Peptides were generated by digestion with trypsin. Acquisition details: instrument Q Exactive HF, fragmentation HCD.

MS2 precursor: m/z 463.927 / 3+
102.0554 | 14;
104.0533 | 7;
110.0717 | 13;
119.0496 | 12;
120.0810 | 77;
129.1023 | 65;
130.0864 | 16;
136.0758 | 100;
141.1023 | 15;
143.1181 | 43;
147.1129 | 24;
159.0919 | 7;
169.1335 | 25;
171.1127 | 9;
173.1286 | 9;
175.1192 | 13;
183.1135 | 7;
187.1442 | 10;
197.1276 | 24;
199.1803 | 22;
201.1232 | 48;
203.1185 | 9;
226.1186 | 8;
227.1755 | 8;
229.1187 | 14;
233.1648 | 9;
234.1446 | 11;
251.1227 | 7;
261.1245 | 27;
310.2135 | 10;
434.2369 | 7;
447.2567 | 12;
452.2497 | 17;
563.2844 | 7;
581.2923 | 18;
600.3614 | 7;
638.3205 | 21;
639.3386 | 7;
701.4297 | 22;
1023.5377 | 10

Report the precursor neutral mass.
The value is 1388.759 Da, the product of (m/z − 1.00728) and 3.

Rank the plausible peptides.
GIPVISEIEFASK [0.99]

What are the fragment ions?
102.0554 [imm(E)], 120.0810 [imm(F)], 129.1023 [y1-H2O], 130.0864 [y1-NH3], 143.1181 [a2], 147.1129 [y1], 171.1127 [b2], 234.1446 [y2], 310.2135 [int. IPV], 434.2369 [y4-H2O], 452.2497 [y4], 563.2844 [y5-H2O], 581.2923 [y5], 1023.5377 [y9]